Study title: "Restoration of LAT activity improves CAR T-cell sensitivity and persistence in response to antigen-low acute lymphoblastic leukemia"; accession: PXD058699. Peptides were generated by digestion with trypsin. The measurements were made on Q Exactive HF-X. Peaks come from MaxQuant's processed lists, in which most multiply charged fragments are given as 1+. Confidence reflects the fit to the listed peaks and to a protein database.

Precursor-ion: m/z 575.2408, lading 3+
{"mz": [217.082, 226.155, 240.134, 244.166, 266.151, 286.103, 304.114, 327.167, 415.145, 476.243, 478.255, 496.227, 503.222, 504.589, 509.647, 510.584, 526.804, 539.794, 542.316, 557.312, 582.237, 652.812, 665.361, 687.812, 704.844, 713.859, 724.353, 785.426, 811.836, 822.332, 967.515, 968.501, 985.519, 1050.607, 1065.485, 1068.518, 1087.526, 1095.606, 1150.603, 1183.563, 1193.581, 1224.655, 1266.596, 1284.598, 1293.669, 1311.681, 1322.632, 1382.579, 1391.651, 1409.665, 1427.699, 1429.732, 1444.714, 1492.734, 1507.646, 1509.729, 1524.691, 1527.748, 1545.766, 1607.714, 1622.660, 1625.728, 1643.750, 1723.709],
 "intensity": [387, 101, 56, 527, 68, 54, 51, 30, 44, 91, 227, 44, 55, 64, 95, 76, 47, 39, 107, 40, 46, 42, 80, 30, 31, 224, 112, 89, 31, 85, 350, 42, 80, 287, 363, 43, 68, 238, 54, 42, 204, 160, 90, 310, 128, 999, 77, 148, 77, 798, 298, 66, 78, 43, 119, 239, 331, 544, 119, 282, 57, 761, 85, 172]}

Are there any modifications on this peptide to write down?
Yes, it has phosphorylation on S10 and phosphorylation on S12.

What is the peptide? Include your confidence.
TDSEKPFRGS(ph)QS(ph)PK - 95%

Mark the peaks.
244.166 y2 +PK
582.237 y9++
1507.646 y12 +SEK
1622.660 y13 +D
811.836 y13++
217.082 b2 +TD
304.114 b3 +S
226.155 y2-H2O
1065.485 y9-H3PO4
1193.581 y10-H3PO4
1322.632 y11-H3PO4
1409.665 y12-H3PO4
1524.691 y13-H3PO4
286.103 b3-H2O
415.145 b4-H2O
1087.526 b10-H3PO4
1382.579 b12-H3PO4
1723.709 precursor

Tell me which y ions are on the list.
y2, y9, y12 and y13.

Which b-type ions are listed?
b2 and b3.